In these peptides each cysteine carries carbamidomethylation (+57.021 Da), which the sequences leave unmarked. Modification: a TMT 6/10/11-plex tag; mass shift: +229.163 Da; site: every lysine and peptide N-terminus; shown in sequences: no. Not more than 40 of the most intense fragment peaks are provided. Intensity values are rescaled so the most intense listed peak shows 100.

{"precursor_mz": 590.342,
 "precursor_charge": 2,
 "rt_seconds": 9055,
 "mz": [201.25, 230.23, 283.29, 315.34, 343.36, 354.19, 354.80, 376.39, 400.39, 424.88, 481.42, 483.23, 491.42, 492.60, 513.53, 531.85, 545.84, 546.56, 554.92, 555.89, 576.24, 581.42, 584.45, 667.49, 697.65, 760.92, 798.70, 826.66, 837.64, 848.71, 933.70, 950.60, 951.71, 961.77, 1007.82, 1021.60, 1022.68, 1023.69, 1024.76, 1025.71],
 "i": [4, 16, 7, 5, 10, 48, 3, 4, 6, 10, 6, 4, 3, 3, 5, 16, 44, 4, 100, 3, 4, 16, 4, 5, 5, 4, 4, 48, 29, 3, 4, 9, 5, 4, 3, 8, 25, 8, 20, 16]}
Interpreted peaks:
y3: 354.19
y4: 483.23
y6: 667.49
y8: 837.64
b1: 343.36
b2: 400.39
b3: 513.53
b4: 584.45
b5: 697.65
b6: 826.66
a1: 315.34
a6: 798.70
precursor-18^2+: 581.42
Possible peptides:
* LGLALELEA + a sodium ion in place of a proton (+21.982 Da) (site open) 90%
Source protein: Non-selective voltage-gated ion channel VDAC2 (Vdac2, Q60930)
Protein's organism: Mus musculus

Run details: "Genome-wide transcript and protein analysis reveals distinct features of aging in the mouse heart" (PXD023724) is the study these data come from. Sample origin: Mus musculus. Sample details: strain: Diversity Outbred; material: heart; mixed in run: 10 mice of ages 6, 12 and 18 months, both sexes. Protein cleavage by trypsin. Mass spectrometer: Orbitrap Fusion. Fragmentation method: CID. MS2 resolution: low (0.5 m/z tolerance).